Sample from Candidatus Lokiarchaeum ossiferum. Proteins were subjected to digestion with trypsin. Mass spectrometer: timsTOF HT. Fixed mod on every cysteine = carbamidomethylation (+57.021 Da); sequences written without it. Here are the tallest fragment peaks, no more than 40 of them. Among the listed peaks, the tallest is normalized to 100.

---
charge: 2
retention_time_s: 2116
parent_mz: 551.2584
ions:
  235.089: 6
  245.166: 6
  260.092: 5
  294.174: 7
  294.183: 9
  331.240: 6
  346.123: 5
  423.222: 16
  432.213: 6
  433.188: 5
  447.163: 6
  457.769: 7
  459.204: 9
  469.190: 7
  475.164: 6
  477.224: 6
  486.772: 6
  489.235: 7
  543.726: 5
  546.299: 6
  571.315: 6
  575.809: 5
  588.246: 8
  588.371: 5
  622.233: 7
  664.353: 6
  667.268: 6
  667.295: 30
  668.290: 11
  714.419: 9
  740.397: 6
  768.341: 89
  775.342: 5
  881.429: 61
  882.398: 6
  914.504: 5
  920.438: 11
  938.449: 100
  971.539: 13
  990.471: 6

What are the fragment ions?
m/z 294.183: y2
m/z 423.222: y3
m/z 667.295: y5
m/z 768.341: y6
m/z 881.429: y7
m/z 938.449: y8
m/z 432.213: y7-H2O 2+
m/z 920.438: y8-H2O
m/z 346.123: int TDE

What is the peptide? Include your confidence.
{"YGLTDEEFK": "secure"}

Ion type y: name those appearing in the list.
y2, y3, y5, y6, y7 and y8.

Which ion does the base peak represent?
m/z 938.449 represents y8, namely the last 8 residues (GLTDEEFK), charge 1+.